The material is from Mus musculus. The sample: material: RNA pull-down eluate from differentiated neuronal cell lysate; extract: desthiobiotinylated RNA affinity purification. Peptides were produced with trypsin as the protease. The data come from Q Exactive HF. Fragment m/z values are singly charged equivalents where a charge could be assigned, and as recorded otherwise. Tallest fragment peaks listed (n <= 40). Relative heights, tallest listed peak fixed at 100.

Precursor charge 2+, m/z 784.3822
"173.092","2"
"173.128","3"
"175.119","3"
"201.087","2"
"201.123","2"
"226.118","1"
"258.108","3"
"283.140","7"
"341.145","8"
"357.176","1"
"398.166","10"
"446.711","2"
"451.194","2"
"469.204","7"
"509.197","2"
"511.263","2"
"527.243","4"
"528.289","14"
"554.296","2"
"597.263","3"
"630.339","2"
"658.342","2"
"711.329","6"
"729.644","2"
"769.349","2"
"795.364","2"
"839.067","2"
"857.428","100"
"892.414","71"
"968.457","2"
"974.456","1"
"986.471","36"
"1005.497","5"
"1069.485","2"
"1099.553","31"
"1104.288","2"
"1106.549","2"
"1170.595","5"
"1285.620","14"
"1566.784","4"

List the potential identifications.
GPQDALEPMTPQQR
Confidence: secure
Other candidates: n/a

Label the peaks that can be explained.
175.12 y1+ | 528.29 y4+ | 857.43 y7+ | 986.47 y8+ | 1099.55 y9+ | 1170.60 y10+ | 1285.62 y11+ | 283.14 b3+ | 398.17 b4+ | 469.20 b5+ | 711.33 b7+ | 511.26 y4-NH3+ | 968.46 y8-H2O+ | 451.19 b5-H2O+ | 226.12 internal PQ | 341.15 internal PQD

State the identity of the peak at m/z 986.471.
You are looking at y8+ at m/z 986.471, which corresponds to the last 8 residues (EPMTPQQR), charge 1+.

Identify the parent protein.
Zinc finger RNA binding protein 2 (Zfr2, E9Q5M4), residues 793 to 806 (shared; other genes: 1).